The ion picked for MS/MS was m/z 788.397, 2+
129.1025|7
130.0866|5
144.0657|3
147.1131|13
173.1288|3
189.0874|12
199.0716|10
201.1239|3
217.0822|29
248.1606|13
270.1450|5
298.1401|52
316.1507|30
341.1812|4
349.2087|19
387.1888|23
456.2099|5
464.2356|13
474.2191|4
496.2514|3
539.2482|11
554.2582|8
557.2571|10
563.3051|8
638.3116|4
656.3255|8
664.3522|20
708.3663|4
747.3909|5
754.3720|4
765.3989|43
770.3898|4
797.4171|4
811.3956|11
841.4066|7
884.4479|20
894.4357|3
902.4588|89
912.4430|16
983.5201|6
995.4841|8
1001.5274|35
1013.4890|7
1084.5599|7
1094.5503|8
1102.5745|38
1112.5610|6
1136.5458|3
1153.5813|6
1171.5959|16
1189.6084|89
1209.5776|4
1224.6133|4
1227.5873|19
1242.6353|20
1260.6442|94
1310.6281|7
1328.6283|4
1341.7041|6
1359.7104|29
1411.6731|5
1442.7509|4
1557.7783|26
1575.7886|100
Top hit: DTVASTVHTTVDTTK, 99%
Modified residues: none
Calculated monoisotopic mass: 1574.7788 Da
Share of listed intensity explained: 91%
Bonds covered: 13 of 14
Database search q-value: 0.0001
Protein's organism: Trichoplusia ni
Measured neutral mass: 1574.779 Da
Assignments: 147.11 y1 +K, 248.16 y2 +T, 349.21 y3 +T, 464.24 y4 +D, 563.31 y5 +V, 664.35 y6 +T, 765.40 y7 +T, 902.46 y8 +H, 1001.53 y9 +V, 1102.57 y10 +T, 1189.61 y11 +S, 1260.64 y12 +A, 1359.71 y13 +V, 217.08 b2 +DT, 316.15 b3 +V, 387.19 b4 +A, 474.22 b5 +S, 811.40 b8 +TVH, 912.44 b9 +T, 1013.49 b10 +T, 1112.56 b11 +V, 1227.59 b12 +D, 1328.63 b13 +T, 129.10 y1-H2O, 130.09 y1-NH3, 747.39 y7-H2O, 884.45 y8-H2O, 983.52 y9-H2O, 1084.56 y10-H2O, 1171.60 y11-H2O, 1242.64 y12-H2O, 1341.70 y13-H2O, 1442.75 y14-H2O, 199.07 b2-H2O, 298.14 b3-H2O, 456.21 b5-H2O, 557.26 b6-H2O, 656.33 b7-H2O, 894.44 b9-H2O, 995.48 b10-H2O, 1094.55 b11-H2O, 1209.58 b12-H2O, 1310.63 b13-H2O, 1411.67 b14-H2O, 189.09 a2, 1575.79 precursor, 173.13 int TV-CO, 201.12 int TV

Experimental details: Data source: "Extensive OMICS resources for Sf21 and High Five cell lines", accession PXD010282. Species in the dataset: Spodoptera frugiperda and Trichoplusia ni. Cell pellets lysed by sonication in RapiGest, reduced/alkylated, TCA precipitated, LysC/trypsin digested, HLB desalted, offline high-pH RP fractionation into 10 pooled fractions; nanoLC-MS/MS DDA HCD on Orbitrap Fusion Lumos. Experimental condition: strain: High Five; material: cells; extract: tryptic peptides, high pH reversed-phase prefractionated; method: MaxQuant Andromeda peak list, HCD FTMS. Enzymatic digestion was performed using trypsin. Multiply charged fragments may be listed at their singly charged m/z, since the data were charge-deconvoluted.